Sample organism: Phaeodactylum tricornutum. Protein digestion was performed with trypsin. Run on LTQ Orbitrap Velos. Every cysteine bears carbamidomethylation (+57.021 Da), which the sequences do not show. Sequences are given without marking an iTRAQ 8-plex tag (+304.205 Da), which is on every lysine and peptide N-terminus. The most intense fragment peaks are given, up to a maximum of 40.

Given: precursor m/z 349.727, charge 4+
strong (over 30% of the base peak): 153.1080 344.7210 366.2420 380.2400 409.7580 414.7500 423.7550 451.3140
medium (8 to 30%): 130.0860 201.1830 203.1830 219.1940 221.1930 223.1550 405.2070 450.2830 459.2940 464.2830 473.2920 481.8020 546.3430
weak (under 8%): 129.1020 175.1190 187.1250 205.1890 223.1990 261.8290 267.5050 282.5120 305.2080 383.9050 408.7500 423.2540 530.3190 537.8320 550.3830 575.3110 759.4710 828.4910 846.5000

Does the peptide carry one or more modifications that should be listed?
None to report.

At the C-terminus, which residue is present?
Lysine, K.

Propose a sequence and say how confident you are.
{"RLNASVK": "good"}

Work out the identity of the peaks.
cleaved tag at 305.21; b3(2+) at 344.72; b4(2+) at 380.24; b5-H2O(2+) at 414.75; b5(2+) at 423.76; y1 at 451.31; b6-H2O(2+) at 464.28; b6(2+) at 473.29; y2 at 550.38; b4 at 759.47; b5-H2O at 828.49; b5 at 846.50

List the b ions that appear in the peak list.
b3, b4, b5 and b6.

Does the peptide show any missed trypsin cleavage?
The count is 1, after R1.